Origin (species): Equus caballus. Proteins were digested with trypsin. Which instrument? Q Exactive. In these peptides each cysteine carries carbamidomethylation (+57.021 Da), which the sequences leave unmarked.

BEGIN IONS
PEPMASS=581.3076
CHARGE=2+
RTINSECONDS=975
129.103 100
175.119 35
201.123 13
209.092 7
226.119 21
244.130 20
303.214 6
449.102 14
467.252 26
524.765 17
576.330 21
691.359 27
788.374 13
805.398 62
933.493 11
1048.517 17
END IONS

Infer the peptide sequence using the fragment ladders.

The precursor has m/z 581.3076 and charge 2+, which gives a neutral mass of 1160.601 Da.

y fragments, read from the C-terminus, starting with one water and one proton (19.018):
y1 175.119: +156.101 = R
y2 303.214: +128.095 = K
y4 576.330: +273.116 = a gap (could be C(+57.02) + L/I, or S + W, in either order)
y5 691.359: +115.029 = D
y6 805.398: +114.039 = N
y7 933.493: +128.095 = K
y8 1048.517: +115.024 = D
Between the last y ion and the whole peptide (MH+): 113.09 = L/I

Result: LDKND[273.116 Da]KR, incomplete where a mass is shown. Each L may be isoleucine.

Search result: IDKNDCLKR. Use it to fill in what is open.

The gap of 273.116 is C[Carbamidomethyl]L, calculated 273.115.
The whole peptide comes to 1160.597 Da, against 1160.601 measured.

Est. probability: 99%
Interpreted peaks:
ion	m/z
y1	175.12
y2	303.21
y4	576.33
y5	691.36
y6	805.40
y7	933.49
y7(2+)	467.25
y8	1048.52
y8(2+)	524.77
y6-17	788.37
a2	201.12
DK internal	244.13